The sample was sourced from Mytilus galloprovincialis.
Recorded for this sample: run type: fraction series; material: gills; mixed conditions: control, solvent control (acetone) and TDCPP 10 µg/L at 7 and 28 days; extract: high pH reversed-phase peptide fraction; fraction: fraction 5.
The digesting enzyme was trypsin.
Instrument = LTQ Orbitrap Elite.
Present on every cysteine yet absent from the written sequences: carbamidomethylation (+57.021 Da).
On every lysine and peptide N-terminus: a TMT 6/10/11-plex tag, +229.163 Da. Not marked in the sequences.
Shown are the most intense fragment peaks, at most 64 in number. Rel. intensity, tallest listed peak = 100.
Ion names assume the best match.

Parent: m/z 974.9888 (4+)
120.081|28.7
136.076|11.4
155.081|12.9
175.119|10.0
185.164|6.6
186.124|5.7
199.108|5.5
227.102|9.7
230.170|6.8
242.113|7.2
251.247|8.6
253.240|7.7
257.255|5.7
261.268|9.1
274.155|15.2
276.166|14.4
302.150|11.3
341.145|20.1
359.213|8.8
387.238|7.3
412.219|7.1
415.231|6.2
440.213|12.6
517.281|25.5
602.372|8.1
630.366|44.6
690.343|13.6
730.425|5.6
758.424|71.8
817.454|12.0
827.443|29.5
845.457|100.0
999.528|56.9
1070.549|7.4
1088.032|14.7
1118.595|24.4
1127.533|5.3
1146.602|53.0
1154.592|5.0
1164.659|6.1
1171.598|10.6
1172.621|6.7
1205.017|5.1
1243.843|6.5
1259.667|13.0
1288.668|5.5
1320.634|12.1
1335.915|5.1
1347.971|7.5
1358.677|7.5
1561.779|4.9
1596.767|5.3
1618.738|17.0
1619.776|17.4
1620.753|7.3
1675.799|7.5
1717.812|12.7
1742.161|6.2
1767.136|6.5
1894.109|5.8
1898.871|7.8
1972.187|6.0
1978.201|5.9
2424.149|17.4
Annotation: F immonium at 120.081 | Y immonium at 136.076 | internal-PG at 155.081 | y1 at 175.119 | internal-PT at 199.108 | internal-PE at 227.102 | tag ion at 230.170 | internal-SPG at 242.113 | y2 at 276.166 | internal-PGF at 302.150 | internal-PEN at 341.145 | b1 at 359.213 | internal-PGFI at 415.231 | internal-PENV at 440.213 | b3 at 517.281 | a4 at 602.372 | b4 at 630.366 | y6 at 690.343 | a5 at 730.425 | b5 at 758.424 | b6-H2O at 827.443 | b6 at 845.457 | b8 at 999.528 | y9-NH3 at 1070.549 | b9 at 1146.602 | y10-NH3 at 1171.598 | y20 at 2424.149
Candidate: EGTIQSPGFIVDSYPENVVCTWTIQRPTSETR [90%]
Mods: only the fixed ones; Monoisotopic mass: 3895.9254 Da; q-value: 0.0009; Neutral mass: 3895.926 Da; Residues the ladder does not order: G2-T3, P7-G8, I10-D12, S13-R26, P27-E30